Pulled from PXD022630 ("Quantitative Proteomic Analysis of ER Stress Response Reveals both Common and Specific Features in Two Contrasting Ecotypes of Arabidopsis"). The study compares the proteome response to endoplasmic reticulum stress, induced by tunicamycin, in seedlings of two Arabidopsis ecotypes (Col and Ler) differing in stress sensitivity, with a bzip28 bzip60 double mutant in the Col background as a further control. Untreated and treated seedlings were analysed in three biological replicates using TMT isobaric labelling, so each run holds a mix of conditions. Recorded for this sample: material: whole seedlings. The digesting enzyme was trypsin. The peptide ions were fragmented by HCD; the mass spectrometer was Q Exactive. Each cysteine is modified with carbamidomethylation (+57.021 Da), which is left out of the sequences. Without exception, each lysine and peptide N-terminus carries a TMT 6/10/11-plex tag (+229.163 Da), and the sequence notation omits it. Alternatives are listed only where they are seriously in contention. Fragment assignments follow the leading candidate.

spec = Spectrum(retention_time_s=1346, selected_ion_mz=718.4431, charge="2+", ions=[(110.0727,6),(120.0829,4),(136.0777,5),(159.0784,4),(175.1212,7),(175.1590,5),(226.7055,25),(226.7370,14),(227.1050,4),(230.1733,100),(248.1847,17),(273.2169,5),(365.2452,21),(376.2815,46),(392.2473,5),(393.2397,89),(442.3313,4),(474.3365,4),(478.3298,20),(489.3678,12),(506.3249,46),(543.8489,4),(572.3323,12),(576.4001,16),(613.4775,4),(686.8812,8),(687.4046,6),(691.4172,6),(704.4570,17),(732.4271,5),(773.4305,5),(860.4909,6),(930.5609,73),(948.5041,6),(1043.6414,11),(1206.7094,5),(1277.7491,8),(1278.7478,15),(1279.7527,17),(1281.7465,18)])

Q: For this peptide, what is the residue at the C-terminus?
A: K (lysine).

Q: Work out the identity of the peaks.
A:
- y1, 376.2815
- y2, 489.3678
- y3, 576.4001
- y4, 704.4570
- y6, 930.5609
- y7, 1043.6414
- b1, 393.2397
- b2, 506.3249
- b4, 732.4271
- b5, 860.4909
- a1, 365.2452
- a2, 478.3298
- internal PE, 227.1050
- imm. Y, 136.0777
- tag ion, 230.1733

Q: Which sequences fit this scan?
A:
1) YIPEQSLK, probability 0.99

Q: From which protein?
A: Uncharacterized protein (C24_LOCUS13025, A0A5S9XD64), residues 819 to 826 (shared; other genes: 3).

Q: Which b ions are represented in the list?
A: b1, b2, b4 and b5.

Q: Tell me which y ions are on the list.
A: y1, y2, y3, y4, y6 and y7.